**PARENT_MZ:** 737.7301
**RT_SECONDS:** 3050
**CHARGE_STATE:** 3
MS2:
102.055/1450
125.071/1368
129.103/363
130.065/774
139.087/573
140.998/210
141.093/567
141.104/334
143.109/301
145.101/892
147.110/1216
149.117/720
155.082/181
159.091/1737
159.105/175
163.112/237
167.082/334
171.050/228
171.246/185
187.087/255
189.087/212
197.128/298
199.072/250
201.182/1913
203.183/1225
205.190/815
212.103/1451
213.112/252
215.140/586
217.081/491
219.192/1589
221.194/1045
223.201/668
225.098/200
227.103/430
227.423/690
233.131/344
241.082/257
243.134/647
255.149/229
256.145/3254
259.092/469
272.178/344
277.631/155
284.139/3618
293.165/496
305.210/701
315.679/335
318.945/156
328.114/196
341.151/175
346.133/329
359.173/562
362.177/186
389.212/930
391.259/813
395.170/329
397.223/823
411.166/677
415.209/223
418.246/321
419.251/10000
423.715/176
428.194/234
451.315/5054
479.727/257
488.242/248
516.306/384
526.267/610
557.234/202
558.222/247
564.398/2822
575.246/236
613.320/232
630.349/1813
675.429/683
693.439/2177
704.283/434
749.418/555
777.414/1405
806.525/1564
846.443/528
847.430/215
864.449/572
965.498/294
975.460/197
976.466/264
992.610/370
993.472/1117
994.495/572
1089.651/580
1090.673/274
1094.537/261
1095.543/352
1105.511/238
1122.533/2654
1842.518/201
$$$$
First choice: (+304.21)-NPNFSEEPWLEIK(+304.21), high, 99%
Chemical formula: C88[13C]14H155N23[15N]2O29
Theoretical neutral mass: 2210.1833 Da
Intensity explained: 64%
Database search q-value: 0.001
Neutral mass: 2210.168 Da
Explained peaks: 451.315: y1, 564.398: y2, 693.439: y3, 806.525: y4, 992.610: y5, 1089.651: y6, 419.251: b1, 516.306: b2, 630.349: b3, 777.414: b4, 864.449: b5, 1122.533: b7, 675.429: y3-H2O, 613.320: b3-NH3, 846.443: b5-H2O, 847.430: b5-NH3, 976.466: b6-NH3, 1105.511: b7-NH3, 391.259: a1, 749.418: a4, 1094.537: a7, 189.087: int(SE-CO), 199.072: int(SE-H2O), 212.103: int(PN), 217.081: int(SE), 227.103: int(EP), 241.082: int(EE-H2O), 243.134: int(LE), 256.145: int(PW-CO), 259.092: int(EE), 284.139: int(PW), 397.223: int(PWL), 526.267: int(EPWL), 575.246: int(PNFSE), 704.283: int(PNFSEE), 102.055: imm E, 159.091: imm W, 305.210: intact tag, 1095.543: a7 iso1

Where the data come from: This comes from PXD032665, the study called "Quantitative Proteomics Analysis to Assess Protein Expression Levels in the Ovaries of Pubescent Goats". Sample origin: Capra hircus. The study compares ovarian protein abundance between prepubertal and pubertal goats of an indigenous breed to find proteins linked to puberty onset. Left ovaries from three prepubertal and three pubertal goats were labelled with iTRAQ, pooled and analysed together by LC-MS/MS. Sample details: strain: Anhui white goat; material: ovary; itraq mix: prepubertal and pubertal ovaries. Peptides were produced with trypsin as the protease. Data were collected on Q Exactive HF.